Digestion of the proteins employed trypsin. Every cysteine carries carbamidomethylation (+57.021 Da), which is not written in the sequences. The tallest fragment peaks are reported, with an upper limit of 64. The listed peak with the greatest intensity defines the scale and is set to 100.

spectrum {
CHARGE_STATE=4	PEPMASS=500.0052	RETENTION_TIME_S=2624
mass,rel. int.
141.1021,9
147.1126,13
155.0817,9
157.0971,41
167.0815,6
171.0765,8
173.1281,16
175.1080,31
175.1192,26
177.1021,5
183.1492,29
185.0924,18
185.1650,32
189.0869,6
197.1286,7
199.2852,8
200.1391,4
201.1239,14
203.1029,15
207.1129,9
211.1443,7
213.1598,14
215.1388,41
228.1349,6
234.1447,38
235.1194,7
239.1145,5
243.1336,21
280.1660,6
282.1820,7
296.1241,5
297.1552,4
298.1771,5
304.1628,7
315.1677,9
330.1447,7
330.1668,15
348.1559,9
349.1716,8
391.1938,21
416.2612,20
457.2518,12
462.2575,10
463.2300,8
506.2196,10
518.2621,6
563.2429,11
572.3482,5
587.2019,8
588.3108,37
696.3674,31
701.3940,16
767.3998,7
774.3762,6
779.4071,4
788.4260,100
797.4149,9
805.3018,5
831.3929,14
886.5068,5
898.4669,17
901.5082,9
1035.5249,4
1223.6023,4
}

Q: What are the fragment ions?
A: {"147.1126": "y1", "234.1447": "y2", "349.1716": "y3", "462.2575": "y4", "696.3674": "y6", "797.4149": "y7", "898.4669": "y8", "1035.5249": "y9", "518.2621": "y9++", "1223.6023": "y11", "243.1336": "b2", "330.1668": "b3", "779.4071": "y7-H2O", "215.1388": "a2", "280.1660": "int. SPL-H2O", "298.1771": "int. SPL", "463.2300": "int. PHLD"}

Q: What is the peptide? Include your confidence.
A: IESPLSFSTHTTPHLDSK - 99%
Likely interfering peptide: VLSIGDGIAR (2+, m/z 500.79): y1 175.1192, b2 213.1598, y4 416.2612, y6 588.3108, y7 701.3940, y8 788.4260, y9 901.5082